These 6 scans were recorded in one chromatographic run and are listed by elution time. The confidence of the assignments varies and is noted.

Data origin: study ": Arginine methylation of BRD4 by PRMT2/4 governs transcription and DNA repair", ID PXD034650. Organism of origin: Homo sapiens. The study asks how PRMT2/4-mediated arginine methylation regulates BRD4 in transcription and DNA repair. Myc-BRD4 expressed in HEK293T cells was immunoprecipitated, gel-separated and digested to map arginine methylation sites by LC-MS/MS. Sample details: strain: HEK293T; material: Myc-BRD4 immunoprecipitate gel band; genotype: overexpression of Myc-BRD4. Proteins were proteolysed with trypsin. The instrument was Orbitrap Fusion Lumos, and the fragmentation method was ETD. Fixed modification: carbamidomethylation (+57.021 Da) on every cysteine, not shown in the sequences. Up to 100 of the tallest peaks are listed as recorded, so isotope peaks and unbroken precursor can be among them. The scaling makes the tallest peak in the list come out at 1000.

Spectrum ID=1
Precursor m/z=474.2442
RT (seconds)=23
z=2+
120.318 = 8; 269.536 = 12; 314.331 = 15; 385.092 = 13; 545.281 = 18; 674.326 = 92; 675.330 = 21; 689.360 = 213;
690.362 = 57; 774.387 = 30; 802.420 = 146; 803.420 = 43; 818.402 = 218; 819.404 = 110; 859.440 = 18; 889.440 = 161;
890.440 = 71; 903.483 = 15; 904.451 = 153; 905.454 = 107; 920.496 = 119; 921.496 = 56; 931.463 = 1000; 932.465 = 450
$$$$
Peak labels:
z4: 545.281
z5: 674.326
z5+H: 675.330
c5: 689.360
c5 isotope: 690.362
z6: 802.420
z6 isotope: 803.420
c6: 818.402
c6 isotope: 819.404
Likeliest peptide: EKEEREK
Confidence in the match: high, 98%
Monoisotopic mass: 946.4720 Da; Mass error: +2.0 ppm; Intensity explained: 29%; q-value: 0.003; Observed mass: 946.474 Da

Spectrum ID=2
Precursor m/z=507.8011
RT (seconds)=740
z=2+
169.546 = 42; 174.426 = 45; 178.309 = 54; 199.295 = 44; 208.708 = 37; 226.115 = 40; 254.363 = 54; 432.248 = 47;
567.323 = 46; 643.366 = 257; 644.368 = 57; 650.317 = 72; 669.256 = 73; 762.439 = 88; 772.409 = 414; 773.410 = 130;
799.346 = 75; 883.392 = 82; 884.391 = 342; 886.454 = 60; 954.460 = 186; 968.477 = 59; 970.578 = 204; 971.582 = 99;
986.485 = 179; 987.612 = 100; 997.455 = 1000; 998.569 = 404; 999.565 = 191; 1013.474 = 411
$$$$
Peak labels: no assignments
Likeliest peptide: no reliable match
Observed mass: 1013.588 Da

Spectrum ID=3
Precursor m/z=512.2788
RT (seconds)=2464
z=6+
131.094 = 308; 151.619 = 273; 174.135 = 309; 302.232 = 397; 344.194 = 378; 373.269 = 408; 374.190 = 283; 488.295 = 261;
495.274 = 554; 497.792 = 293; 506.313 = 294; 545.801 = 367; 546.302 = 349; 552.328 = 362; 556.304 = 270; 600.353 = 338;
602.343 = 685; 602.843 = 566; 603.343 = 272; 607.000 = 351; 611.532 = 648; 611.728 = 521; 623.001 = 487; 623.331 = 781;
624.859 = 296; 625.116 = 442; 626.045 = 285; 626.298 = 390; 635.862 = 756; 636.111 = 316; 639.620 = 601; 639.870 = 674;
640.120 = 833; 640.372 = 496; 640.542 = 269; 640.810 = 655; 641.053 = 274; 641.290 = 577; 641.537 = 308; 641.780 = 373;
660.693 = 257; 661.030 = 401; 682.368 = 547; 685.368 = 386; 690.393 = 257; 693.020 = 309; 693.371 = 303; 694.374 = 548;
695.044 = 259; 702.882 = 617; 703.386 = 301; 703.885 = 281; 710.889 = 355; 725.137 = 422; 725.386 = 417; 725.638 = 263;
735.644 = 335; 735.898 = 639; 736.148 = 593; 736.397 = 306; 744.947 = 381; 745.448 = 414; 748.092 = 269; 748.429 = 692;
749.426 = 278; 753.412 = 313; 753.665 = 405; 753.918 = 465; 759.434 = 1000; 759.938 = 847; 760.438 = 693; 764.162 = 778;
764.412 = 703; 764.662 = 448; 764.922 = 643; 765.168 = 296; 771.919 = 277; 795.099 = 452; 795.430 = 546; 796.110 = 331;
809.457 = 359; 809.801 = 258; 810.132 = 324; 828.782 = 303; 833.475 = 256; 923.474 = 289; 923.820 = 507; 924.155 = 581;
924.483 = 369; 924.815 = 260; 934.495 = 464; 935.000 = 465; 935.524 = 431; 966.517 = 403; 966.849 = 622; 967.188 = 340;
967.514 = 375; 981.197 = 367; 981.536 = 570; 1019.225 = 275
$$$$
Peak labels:
z1: 131.094
c2 2+: 151.619
c1: 174.135
c2: 302.232
z6 2+: 344.194
c3: 373.269
c4: 488.295
c9 2+: 495.274
z9 2+: 497.792
c10 2+: 545.801
c10 2+ isotope: 546.302
c11 2+: 602.343
c11 2+ isotope: 602.843
c11 2+ 2nd isotope: 603.343
z17 3+: 623.001
z17 3+ isotope: 623.331
z18 3+: 660.693
z18 3+ isotope: 661.030
c6: 690.393
z19 3+: 694.374
z13 2+: 702.882
z13 2+ isotope: 703.386
z13 2+ 2nd isotope: 703.885
c22 3+: 795.099
c22 3+ isotope: 795.430
z26 3+: 923.474
Likeliest peptide: RKADTTTPTTIDPIHEPPSLPPEPKTTK
Confidence in the match: fairly high, 90%
Monoisotopic mass: 3067.6190 Da; Mass error: +3.3 ppm; Intensity explained: 25%; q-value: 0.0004; Observed mass: 3067.629 Da

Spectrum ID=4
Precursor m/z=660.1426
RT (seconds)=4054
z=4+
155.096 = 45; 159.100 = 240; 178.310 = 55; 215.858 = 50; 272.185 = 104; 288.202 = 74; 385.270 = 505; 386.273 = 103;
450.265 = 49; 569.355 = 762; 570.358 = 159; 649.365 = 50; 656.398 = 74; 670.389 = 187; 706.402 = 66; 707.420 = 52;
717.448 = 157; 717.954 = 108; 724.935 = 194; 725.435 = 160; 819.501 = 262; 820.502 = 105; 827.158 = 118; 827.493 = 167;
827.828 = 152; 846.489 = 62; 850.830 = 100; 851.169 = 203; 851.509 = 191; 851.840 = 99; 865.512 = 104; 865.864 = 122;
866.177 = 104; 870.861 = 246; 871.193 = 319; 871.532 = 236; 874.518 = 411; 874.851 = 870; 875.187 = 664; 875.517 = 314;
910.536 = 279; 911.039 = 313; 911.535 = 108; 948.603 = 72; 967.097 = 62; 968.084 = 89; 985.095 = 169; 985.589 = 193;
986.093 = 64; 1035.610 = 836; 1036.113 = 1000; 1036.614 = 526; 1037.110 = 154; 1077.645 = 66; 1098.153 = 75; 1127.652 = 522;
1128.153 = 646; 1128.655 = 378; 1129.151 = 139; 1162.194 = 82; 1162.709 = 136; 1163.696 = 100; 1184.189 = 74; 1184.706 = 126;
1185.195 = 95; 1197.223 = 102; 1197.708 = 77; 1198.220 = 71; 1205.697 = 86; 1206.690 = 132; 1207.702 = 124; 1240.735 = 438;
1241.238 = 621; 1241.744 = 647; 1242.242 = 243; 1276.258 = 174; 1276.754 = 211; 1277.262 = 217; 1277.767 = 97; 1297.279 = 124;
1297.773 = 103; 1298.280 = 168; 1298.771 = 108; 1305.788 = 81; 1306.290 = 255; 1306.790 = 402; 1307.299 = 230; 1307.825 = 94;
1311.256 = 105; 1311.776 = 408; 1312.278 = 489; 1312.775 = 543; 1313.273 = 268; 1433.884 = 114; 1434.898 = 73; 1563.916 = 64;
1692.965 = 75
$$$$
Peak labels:
z1: 159.100
z2: 272.185
y2: 288.202
z3: 385.270
z3 isotope: 386.273
z5: 569.355
z5+H: 570.358
c7: 670.389
z6+H: 707.420
c14 2+: 717.448
c14 2+ isotope: 717.954
z7: 819.501
z7+H: 820.502
z22 3+: 827.158
z22 3+ isotope: 827.493
z22 3+ 2nd isotope: 827.828
c16 2+: 846.489
z23 3+: 850.830
z23 3+ isotope: 851.169
z23 3+ 2nd isotope: 851.509
z23 3+ 3rd isotope: 851.840
c17 2+: 910.536
c17 2+ isotope: 911.039
c17 2+ 2nd isotope: 911.535
z8+H: 948.603
z17 2+: 985.095
z17 2+ isotope: 985.589
z17 2+ 2nd isotope: 986.093
c19 2+: 1035.610
c19 2+ isotope: 1036.113
c19 2+ 2nd isotope: 1036.614
c19 2+ 3rd isotope: 1037.110
z9+H: 1077.645
c21 2+: 1127.652
c21 2+ isotope: 1128.153
c21 2+ 2nd isotope: 1128.655
c21 2+ 3rd isotope: 1129.151
c22 2+: 1184.189
z10+H: 1206.690
z10+H isotope: 1207.702
c23 2+: 1240.735
c23 2+ isotope: 1241.238
c23 2+ 2nd isotope: 1241.744
c23 2+ 3rd isotope: 1242.242
c14: 1433.884
c14 isotope: 1434.898
Likeliest peptide: AASVVQPQPLVVVKEEKIHSPIIR
Confidence in the match: fairly high, 90%
Monoisotopic mass: 2636.5378 Da; Mass error: +1.3 ppm; Intensity explained: 56%; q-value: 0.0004; Observed mass: 2636.541 Da

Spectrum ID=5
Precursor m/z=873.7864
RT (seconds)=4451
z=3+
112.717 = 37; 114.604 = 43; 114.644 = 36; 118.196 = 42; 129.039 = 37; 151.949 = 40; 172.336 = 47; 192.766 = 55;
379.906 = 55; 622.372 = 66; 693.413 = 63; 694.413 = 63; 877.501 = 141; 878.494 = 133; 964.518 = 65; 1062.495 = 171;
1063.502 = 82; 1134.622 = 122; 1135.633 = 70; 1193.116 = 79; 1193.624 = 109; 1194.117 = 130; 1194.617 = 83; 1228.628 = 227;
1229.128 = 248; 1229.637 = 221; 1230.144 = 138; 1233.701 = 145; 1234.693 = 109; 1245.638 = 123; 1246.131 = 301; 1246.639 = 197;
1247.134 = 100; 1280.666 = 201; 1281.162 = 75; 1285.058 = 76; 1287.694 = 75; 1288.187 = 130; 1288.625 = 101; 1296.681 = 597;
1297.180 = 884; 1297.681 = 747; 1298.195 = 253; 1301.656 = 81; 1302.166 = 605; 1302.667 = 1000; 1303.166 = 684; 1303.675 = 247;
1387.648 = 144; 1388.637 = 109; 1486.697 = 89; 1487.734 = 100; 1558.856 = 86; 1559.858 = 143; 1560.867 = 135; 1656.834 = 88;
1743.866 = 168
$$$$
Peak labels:
z6: 622.372
z7: 693.413
z7+H: 694.413
z9: 877.501
z9+H: 878.494
z10: 964.518
c9: 1062.495
c9 isotope: 1063.502
z12: 1134.622
z12+H: 1135.633
z23 2+: 1193.116
z23 2+ isotope: 1193.624
z23 2+ 2nd isotope: 1194.117
z23 2+ 3rd isotope: 1194.617
z24 2+: 1228.628
z24 2+ isotope: 1229.128
z24 2+ 2nd isotope: 1229.637
z24 2+ 3rd isotope: 1230.144
z13: 1233.701
z13 isotope: 1234.693
c24 2+: 1245.638
c24 2+ isotope: 1246.131
c24 2+ 2nd isotope: 1246.639
c24 2+ 3rd isotope: 1247.134
c12: 1387.648
z16: 1558.856
z16 isotope: 1559.858
z16 2nd isotope: 1560.867
c15: 1656.834
c16: 1743.866
Likeliest peptide: FAKMPDEPEEPVVAVSSPAVPPPTK
Confidence in the match: fairly high, 90%
Monoisotopic mass: 2618.3302 Da; Mass error: +2.7 ppm; Intensity explained: 38%; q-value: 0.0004; Observed mass: 2618.337 Da

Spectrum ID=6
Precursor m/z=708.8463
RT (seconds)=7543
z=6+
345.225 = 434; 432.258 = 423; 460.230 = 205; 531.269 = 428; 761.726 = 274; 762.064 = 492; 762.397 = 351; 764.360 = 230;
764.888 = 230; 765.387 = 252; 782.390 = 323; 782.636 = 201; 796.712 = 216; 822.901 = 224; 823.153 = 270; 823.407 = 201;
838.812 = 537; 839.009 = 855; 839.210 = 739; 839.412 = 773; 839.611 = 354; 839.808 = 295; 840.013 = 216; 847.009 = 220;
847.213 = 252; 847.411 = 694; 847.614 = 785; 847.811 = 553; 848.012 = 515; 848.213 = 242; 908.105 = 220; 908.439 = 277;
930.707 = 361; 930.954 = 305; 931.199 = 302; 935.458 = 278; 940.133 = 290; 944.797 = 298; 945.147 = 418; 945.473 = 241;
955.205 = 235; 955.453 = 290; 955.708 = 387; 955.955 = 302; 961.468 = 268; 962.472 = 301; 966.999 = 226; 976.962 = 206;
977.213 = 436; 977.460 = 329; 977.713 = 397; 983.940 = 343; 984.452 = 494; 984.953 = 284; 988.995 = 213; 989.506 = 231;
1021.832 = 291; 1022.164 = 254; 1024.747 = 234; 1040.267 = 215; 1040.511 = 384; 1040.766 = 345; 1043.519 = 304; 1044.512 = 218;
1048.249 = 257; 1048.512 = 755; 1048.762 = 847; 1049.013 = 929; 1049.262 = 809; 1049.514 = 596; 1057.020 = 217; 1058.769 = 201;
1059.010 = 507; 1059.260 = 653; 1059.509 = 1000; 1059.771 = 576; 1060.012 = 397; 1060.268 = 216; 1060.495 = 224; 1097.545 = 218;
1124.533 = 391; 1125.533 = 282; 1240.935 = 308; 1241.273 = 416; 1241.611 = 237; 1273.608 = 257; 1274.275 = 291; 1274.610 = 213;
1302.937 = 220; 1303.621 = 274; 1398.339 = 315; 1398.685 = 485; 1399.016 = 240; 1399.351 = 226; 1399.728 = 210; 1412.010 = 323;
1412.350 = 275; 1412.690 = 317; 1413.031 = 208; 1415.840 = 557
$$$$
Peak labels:
z3: 345.225
z4: 432.258
c4: 460.230
c5: 531.269
c20 3+: 761.726
c20 3+ isotope: 762.064
c20 3+ 2nd isotope: 762.397
z13 2+: 764.888
z13 2+ isotope: 765.387
c13 2+: 782.390
c8: 961.468
c8 isotope: 962.472
z16 2+: 983.940
c9: 1124.533
c9 isotope: 1125.533
Likeliest peptide: HAAYAWPFYKPVDVEALGLHDYCDIIKHPMDM(+15.99)STIK
Confidence in the match: low, 60%
Not ruled out: HAAYAWPFYKPVDVEALGLHDYCDIIKHPM(+15.99)DMSTIK, low, 40%
Observed mass: 4247.034 Da